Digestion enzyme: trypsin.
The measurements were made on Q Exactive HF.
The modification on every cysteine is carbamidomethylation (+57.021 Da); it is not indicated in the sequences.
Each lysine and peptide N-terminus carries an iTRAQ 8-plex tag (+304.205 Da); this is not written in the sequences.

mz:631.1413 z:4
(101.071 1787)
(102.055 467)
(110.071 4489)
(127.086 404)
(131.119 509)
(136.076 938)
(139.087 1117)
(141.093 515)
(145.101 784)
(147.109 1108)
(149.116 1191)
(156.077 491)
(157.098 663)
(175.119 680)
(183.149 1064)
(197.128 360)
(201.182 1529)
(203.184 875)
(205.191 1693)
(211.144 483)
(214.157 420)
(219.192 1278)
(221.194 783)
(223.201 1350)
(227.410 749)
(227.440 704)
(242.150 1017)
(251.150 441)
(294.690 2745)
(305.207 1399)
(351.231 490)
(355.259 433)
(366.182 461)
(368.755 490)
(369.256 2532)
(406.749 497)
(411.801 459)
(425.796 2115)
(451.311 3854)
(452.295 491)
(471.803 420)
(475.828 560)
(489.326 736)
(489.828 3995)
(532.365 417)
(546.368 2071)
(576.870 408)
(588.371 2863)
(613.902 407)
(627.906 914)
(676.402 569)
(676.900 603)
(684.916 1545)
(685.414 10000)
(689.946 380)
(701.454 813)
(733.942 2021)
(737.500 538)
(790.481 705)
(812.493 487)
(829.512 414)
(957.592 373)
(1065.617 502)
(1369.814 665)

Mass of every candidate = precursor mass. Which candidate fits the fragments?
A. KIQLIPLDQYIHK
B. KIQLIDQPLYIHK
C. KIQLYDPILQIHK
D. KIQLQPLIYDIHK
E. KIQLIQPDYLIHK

Answer: C
b and y ions that find a matching peak: 11 for A, 11 for B, 18 for C, 10 for D and 10 for E.

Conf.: 0.99
Fragment ions: 451.31 [y1], 588.37 [y2], 294.69 [y2 2+], 701.45 [y3], 351.23 [y3 2+], 829.51 [y4], 471.80 [y5 2+], 576.87 [y7 2+], 737.50 [b1], 369.26 [b1 2+], 425.80 [b2 2+], 489.83 [b3 2+], 546.37 [b4 2+], 627.91 [b5 2+], 1369.81 [b6], 685.41 [b6 2+], 733.94 [b7 2+], 790.48 [b8 2+], 812.49 [y4-NH3], 406.75 [y4-NH3 2+], 676.40 [b6-H2O 2+], 676.90 [b6-NH3 2+], 183.15 [int(PI-CO)], 211.14 [int(PI)], 242.15 [int(IQ)], 251.15 [int(IH)], 101.07 [imm Q], 110.07 [imm H], 136.08 [imm Y], 305.21 [tag ion]